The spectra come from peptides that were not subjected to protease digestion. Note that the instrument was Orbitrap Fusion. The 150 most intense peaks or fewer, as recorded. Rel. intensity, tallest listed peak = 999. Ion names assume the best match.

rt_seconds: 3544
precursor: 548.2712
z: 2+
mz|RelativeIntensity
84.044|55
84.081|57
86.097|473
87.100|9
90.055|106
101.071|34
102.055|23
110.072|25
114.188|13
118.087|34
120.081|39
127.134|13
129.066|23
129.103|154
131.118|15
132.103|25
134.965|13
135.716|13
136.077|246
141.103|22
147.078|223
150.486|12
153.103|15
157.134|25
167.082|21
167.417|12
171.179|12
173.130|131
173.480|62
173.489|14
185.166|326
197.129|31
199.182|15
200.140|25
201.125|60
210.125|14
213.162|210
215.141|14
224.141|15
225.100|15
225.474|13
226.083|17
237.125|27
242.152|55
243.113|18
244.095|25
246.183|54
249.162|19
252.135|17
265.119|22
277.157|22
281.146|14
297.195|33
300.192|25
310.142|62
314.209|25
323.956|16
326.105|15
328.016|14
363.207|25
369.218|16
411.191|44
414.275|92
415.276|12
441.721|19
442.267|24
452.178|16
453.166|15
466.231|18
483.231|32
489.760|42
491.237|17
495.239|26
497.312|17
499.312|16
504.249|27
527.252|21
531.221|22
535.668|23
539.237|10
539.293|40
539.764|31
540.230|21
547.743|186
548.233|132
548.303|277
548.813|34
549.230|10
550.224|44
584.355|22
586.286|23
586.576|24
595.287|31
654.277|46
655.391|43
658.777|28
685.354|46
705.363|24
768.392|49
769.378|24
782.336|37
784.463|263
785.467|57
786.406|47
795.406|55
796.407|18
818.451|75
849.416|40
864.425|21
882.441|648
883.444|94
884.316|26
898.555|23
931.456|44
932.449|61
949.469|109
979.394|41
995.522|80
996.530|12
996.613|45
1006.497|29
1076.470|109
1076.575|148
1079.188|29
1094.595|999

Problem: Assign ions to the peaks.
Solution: 86.097 L/I immonium, 136.077 Y immonium, 147.078 y_2+, 173.130 a_2+, 949.469 b_8+, 90.055 y_1+, 414.275 a_4+, 310.142 y_3+, 932.449 b_8-NH3+, 201.125 b_2+, 84.044 E-H2O immonium, 768.392 b_7-H2O+, 786.406 b_7+, 685.354 b_6+, 654.277 y_6+, 931.456 b_8-H2O+, 411.191 y_4+, 782.336 y_7+, 101.071 Q immonium, 539.764 parent-NH3++, 1006.497 b_9+, 314.209 b_3+, 769.378 b_7-NH3+, 442.267 b_4+, 102.055 E immonium, 129.066 y_2-H2O+, 540.230 y_5+, 415.276 a_4+ 13C, 87.100 L/I immonium 13C

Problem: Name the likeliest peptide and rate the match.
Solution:
* SILQNETYGA, firm, 99%

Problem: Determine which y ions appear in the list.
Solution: y1, y2, y3, y4, y5, y6 and y7.

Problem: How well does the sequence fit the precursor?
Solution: Error +3.1 ppm vs. calculated m/z 548.2695.